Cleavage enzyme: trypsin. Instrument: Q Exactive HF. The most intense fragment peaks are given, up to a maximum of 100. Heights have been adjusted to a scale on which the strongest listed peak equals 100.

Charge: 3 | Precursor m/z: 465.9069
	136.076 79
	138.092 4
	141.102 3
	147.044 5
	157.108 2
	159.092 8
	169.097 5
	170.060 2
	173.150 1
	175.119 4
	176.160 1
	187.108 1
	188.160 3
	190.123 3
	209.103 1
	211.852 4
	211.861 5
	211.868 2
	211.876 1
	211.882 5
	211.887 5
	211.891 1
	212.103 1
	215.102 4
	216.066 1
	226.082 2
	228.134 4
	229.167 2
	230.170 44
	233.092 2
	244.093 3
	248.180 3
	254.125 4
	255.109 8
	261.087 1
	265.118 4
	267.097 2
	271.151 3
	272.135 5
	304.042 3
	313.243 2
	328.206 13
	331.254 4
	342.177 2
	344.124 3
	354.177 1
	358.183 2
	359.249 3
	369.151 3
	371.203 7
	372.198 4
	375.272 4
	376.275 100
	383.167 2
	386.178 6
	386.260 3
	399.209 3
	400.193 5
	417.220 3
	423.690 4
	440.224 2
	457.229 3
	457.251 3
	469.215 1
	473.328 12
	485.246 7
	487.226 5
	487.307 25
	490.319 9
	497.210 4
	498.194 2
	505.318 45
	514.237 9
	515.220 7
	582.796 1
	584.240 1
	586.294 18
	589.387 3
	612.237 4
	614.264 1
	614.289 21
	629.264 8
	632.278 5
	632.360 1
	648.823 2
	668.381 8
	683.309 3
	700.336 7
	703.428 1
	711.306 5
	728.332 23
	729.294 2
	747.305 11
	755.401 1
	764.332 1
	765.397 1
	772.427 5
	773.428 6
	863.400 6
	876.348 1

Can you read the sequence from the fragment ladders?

The precursor is at m/z 465.9069, its charge is 3+, and its neutral mass is 1394.699 Da.

y series, C-terminal residue first, counted from water plus a proton (19.018):
y1 376.275: +357.257 = K(+229.16)
y2 505.318: +129.043 = E
y3 668.381: +163.063 = Y
What remains between the final y ion and the whole peptide (MH+)? 727.33 = an unresolved gap

Stepping through the b ions from the N-terminus, beginning from a proton (1.007):
b2 215.102: +214.095 = possibly D + V
b3 371.203: +156.101 = R
b4 485.246: +114.043 = N
b5 614.289: +129.043 = E
b6 728.332: +114.043 = N
MH+ - H2O - last b ion: 649.36 = an unresolved gap

That gives [214.095]RNENYEK(+229.16); these steps do not settle the rest.

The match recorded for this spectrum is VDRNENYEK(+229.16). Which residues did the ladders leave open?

214.095 = VD (calculated 214.095)
Total: 1394.699 Da calculated, 1394.699 Da from the precursor.

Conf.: secure, 99%
What each peak is:
y1	376.275
Y immonium	136.076
y2	505.318
cleaved tag	230.170
y2-H2O	487.307
b6	728.332
b5	614.289
a5	586.294
internal RNEN	514.237
y3	668.381
b4	485.246
internal DRNE	515.220
a6	700.336
b3	371.203
internal DRN	386.178
internal DR	272.135
b6-NH3	711.306
internal RNE	400.193
b2	215.102
internal RN	271.151
a4	457.251
y1-NH3	359.249
internal NE	244.093
y8^2	648.823
internal NE-H2O	226.082
b3-NH3	354.177
y7-NH3^2	582.796
y4-NH3	765.397
a2	187.108